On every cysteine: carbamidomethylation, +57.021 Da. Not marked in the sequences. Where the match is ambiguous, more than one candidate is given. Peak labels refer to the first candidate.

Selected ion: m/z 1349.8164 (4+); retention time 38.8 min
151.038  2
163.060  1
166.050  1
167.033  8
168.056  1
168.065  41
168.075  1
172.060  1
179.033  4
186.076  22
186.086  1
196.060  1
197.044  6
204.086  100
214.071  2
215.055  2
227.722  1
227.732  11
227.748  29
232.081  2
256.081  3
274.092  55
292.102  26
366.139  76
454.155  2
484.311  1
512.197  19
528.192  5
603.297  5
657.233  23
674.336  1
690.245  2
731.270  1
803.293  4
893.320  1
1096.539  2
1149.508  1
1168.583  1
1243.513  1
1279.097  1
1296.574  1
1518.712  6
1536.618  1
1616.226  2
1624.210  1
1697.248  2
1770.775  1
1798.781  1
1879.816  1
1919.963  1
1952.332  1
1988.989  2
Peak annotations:
- 603.297: y(5)
- 674.336: y(6) +A
- 1149.508: y(10)
- 484.311: b(5)
- 1168.583: b(11)-H2O
- 168.065: HexNAc-2H2O oxonium
- 186.076: HexNAc-H2O oxonium
- 204.086: HexNAc oxonium
- 274.092: NeuAc-H2O oxonium
- 292.102: NeuAc oxonium
- 366.139: HexHexNAc oxonium
- 512.197: HexHexNAcFuc oxonium
- 528.192: Hex2HexNAc oxonium
- 657.233: HexHexNAcNeuAc oxonium
- 1096.539: Y1++
- 1279.097: Y3++
- 1988.989: Y0
Ranking:
1) AVISLLNETMNEAPEETK plus an N-glycan near 3406 Da; its composition is open, taking the precursor as the M+1 isotope peak	fairly high, 90%

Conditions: The digestion used trypsin. Fragmentation = HCD.